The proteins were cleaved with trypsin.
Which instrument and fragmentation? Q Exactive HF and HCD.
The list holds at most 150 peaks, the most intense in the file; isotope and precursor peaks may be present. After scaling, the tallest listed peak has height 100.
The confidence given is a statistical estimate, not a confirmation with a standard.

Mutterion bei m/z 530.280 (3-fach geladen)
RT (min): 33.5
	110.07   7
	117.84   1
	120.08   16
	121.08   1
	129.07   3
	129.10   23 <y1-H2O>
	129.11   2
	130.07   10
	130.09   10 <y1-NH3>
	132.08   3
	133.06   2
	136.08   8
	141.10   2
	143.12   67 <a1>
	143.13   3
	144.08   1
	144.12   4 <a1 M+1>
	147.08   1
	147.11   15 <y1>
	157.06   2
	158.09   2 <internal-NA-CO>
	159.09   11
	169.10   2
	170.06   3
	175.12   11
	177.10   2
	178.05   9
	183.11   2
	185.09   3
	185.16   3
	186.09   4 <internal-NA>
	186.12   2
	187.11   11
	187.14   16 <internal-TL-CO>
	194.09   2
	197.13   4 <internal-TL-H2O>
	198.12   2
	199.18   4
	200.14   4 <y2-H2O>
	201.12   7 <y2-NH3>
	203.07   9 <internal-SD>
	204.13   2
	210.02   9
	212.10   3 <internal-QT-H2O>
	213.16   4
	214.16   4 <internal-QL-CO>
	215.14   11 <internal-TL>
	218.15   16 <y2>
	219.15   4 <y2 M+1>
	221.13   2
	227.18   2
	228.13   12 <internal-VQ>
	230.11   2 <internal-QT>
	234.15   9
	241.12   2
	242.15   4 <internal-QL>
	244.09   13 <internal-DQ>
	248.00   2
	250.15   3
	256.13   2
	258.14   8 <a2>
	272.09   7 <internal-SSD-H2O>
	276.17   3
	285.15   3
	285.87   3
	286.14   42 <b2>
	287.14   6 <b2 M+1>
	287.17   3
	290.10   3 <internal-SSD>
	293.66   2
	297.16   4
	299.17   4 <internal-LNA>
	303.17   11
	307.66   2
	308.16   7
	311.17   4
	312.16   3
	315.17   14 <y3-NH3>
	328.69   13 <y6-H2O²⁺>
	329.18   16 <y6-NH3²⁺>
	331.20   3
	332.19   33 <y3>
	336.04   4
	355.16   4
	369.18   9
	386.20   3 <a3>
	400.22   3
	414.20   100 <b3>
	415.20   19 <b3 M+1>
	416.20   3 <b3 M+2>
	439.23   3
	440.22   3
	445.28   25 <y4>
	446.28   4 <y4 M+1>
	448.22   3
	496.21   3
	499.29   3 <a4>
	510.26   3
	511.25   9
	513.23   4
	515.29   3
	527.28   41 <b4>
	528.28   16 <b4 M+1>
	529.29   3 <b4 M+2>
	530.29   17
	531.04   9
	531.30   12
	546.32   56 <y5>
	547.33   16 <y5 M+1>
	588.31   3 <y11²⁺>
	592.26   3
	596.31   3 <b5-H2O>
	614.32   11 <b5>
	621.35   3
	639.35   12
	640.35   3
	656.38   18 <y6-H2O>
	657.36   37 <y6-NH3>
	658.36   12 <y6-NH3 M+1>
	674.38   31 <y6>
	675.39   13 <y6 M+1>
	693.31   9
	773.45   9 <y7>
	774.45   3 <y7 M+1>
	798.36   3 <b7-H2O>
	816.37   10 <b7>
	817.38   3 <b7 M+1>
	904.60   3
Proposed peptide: (+57.02)-IDQLSSDVQTLNAK
Reliability: likely